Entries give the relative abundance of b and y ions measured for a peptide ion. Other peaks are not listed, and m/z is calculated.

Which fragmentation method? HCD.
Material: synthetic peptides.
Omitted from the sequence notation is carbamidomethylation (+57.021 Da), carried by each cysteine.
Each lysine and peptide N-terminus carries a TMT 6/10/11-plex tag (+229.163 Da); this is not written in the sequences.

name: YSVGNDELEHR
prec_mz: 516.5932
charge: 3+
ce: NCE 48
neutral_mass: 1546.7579
Mz: [156.593, 175.119, 312.178, 393.234, 441.220, 480.266, 554.305, 579.334, 636.355, 683.347, 750.398, 798.374, 865.425]
int: [6, 62, 64, 58, 23, 100, 20, 19, 23, 7, 5, 3, 8]
label: ["y2++", "y1", "y2", "b1", "y3", "b2", "y4", "b3", "b4", "y5", "b5", "y6", "b6"]

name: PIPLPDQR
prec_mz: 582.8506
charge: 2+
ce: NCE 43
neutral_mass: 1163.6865
Mz: [175.119, 303.178, 327.223, 440.307, 515.257, 537.360, 650.444, 725.394, 862.524]
int: [21, 100, 4, 38, 5, 2, 8, 9, 3]
label: ["y1", "y2", "b1", "b2", "y4", "b3", "b4", "y6", "b6"]

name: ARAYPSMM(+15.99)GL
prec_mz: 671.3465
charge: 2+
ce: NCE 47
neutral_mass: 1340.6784
Mz: [132.102, 189.123, 301.207, 336.159, 394.734, 438.250, 457.308, 503.771, 528.346, 691.409, 875.494, 1006.534]
int: [56, 51, 30, 8, 36, 100, 29, 22, 19, 25, 43, 13]
label: ["y1", "y2", "b1", "y3", "b5++", "b6++", "b2", "b7++", "b3", "b4", "b6", "b7"]

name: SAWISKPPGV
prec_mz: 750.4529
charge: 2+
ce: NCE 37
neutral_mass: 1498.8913
Mz: [175.108, 272.160, 317.202, 369.213, 388.239, 566.350, 574.319, 614.876, 687.403, 691.913, 726.471, 774.435, 813.503, 926.587, 1112.667, 1131.693, 1183.704]
int: [1, 25, 25, 100, 37, 70, 45, 9, 31, 8, 11, 20, 14, 8, 4, 8, 2]
label: ["y2", "y3", "b1", "y4", "b2", "b6++", "b3", "b7++", "b4", "b9++", "y5", "b5", "y6", "y7", "y8", "b6", "y9"]

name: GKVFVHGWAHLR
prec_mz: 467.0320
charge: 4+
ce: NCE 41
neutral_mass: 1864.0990
Mz: [175.119, 213.135, 248.653, 287.192, 288.203, 322.728, 370.204, 372.263, 425.262, 438.733, 445.797, 480.955, 495.331, 496.299, 563.860, 592.371, 644.450, 682.378, 685.411, 739.400, 743.518, 876.459, 890.586, 975.527, 989.655]
int: [37, 6, 2, 1, 10, 13, 1, 42, 14, 3, 100, 1, 43, 26, 6, 9, 3, 13, 2, 34, 4, 7, 6, 2, 2]
label: ["y1", "y3++", "y4++", "b1", "y2", "b2++", "y6++", "b3++", "y3", "y7++", "b4++", "b9+++", "b5++", "y4", "b6++", "b7++", "b2", "y5", "b8++", "y6", "b3", "y7", "b4", "y8", "b5"]

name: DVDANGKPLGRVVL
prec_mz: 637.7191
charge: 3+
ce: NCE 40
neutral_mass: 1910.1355
Mz: [132.102, 231.170, 345.197, 444.266, 486.340, 543.361, 555.882, 559.292, 579.830, 584.392, 628.356, 630.330, 641.414, 656.445, 676.932, 684.898, 713.409, 734.446, 744.373, 753.498, 783.980, 791.459, 801.394, 1167.777, 1281.820]
int: [3, 12, 57, 17, 5, 12, 4, 97, 100, 10, 6, 13, 7, 4, 57, 9, 18, 8, 9, 58, 23, 4, 11, 3, 3]
label: ["y1", "y2", "b1", "b2", "y4", "y5", "y8++", "b3", "b7++", "y9++", "b8++", "b4", "y10++", "y6", "y11++", "b9++", "b10++", "y12++", "b5", "y7", "y13++", "b11++", "b6", "y9", "y10"]

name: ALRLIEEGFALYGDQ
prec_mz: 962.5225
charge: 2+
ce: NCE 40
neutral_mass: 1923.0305
Mz: [147.076, 262.103, 301.207, 319.125, 414.291, 482.188, 527.827, 556.337, 570.393, 629.871, 665.390, 683.477, 721.932, 796.561, 803.464, 831.974, 889.488, 925.603, 1054.646, 1111.667, 1258.736, 1329.773, 1442.857]
int: [62, 29, 17, 10, 11, 8, 21, 59, 15, 100, 88, 5, 13, 3, 1, 1, 3, 12, 11, 18, 17, 21, 5]
label: ["y1", "y2", "b1", "y3", "b2", "y4", "b7++", "b8++", "b3", "b9++", "b10++", "b4", "b11++", "b5", "b12++", "b13++", "b14++", "b6", "b7", "b8", "b9", "b10", "b11"]

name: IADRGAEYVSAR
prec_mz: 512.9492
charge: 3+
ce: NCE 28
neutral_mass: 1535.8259
Mz: [175.119, 216.632, 246.156, 298.164, 333.188, 343.213, 343.254, 371.724, 407.243, 414.291, 432.257, 471.764, 504.765, 529.318, 553.296, 562.278, 595.320, 597.797, 602.830, 646.346, 681.864, 724.362, 795.400, 852.421]
int: [52, 1, 5, 4, 20, 49, 7, 5, 3, 5, 17, 44, 100, 43, 21, 1, 30, 12, 26, 33, 34, 9, 3, 11]
label: ["y1", "y4++", "y2", "y5++", "y3", "b4++", "b1", "b5++", "b6++", "b2", "y4", "b7++", "y9++", "b3", "b8++", "y10++", "y5", "y11++", "b9++", "b10++", "b11++", "y6", "y7", "y8"]

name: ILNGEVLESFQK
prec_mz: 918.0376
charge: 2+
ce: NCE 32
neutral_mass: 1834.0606
Mz: [343.254, 376.276, 456.338, 738.435, 756.445, 855.514, 980.561, 1097.640, 1379.737, 1492.821]
int: [100, 75, 25, 50, 25, 25, 25, 25, 25, 50]
label: ["b1", "y1", "b2", "y4", "b5", "b6", "y6", "b8", "y10", "y11"]

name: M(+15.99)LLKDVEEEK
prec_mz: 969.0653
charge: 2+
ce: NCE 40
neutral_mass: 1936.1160
Mz: [376.276, 377.206, 490.290, 505.318, 603.374, 634.361, 667.882, 724.424, 763.404, 780.966, 862.472, 977.499, 1075.659, 1334.757, 1447.841, 1560.925]
int: [100, 24, 13, 55, 4, 52, 10, 16, 36, 17, 82, 54, 7, 24, 14, 9]
label: ["y1", "b1", "b2", "y2", "b3", "y3", "y7++", "y8++", "y4", "y9++", "y5", "y6", "b5", "y7", "y8", "y9"]

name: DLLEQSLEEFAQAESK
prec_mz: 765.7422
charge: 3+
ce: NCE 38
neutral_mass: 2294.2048
Mz: [345.197, 376.276, 463.308, 571.365, 592.350, 663.387, 700.408, 791.446, 828.466, 862.483, 915.498, 1028.583, 1157.625, 1286.668]
int: [27, 55, 100, 70, 86, 85, 74, 34, 47, 23, 74, 21, 28, 24]
label: ["b1", "y1", "y2", "b3", "y3", "y4", "b4", "y5", "b5", "y6", "b6", "b7", "b8", "b9"]

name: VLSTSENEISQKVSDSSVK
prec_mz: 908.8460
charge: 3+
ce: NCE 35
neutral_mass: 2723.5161
Mz: [329.239, 376.276, 442.323, 475.344, 529.355, 562.376, 630.402, 649.408, 654.400, 717.434, 718.430, 761.946, 764.435, 818.488, 846.477, 851.467, 888.001, 950.536, 960.520, 1089.562, 1202.647, 1307.793, 1522.884]
int: [60, 100, 36, 16, 16, 8, 4, 44, 12, 8, 4, 8, 4, 8, 12, 32, 12, 16, 16, 20, 12, 4, 8]
label: ["b1", "y1", "b2", "y2", "b3", "y3", "b4", "y4", "y8++", "b5", "y9++", "y10++", "y5", "y11++", "b6", "y6", "b12++", "y7", "b7", "b8", "b9", "y8", "y10"]

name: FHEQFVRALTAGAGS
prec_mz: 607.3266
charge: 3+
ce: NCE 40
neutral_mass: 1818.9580
Mz: [106.050, 163.071, 234.108, 257.652, 291.130, 322.174, 377.239, 386.203, 459.737, 509.271, 514.298, 587.322, 589.320, 622.841, 643.340, 679.383, 729.906, 765.425, 771.399, 793.936, 803.437, 829.454, 902.505, 918.467, 1017.536, 1049.574]
int: [70, 60, 2, 10, 2, 12, 46, 29, 23, 8, 34, 26, 2, 20, 24, 28, 48, 29, 10, 100, 4, 9, 2, 5, 5, 2]
label: ["y1", "y2", "y3", "b2++", "y4", "b3++", "b1", "b4++", "b5++", "b6++", "b2", "b7++", "y12++", "b8++", "b3", "b9++", "b10++", "b11++", "b4", "b12++", "y9", "b13++", "y10", "b5", "b6", "y11"]

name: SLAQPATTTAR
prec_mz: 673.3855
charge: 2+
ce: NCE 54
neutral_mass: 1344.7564
Mz: [175.119, 246.156, 317.202, 347.204, 430.286, 448.251, 501.323, 549.299, 620.336, 629.382, 717.389, 797.472, 916.485]
int: [64, 14, 100, 7, 79, 5, 75, 3, 2, 47, 6, 2, 1]
label: ["y1", "y2", "b1", "y3", "b2", "y4", "b3", "y5", "y6", "b4", "y7", "b6", "y9"]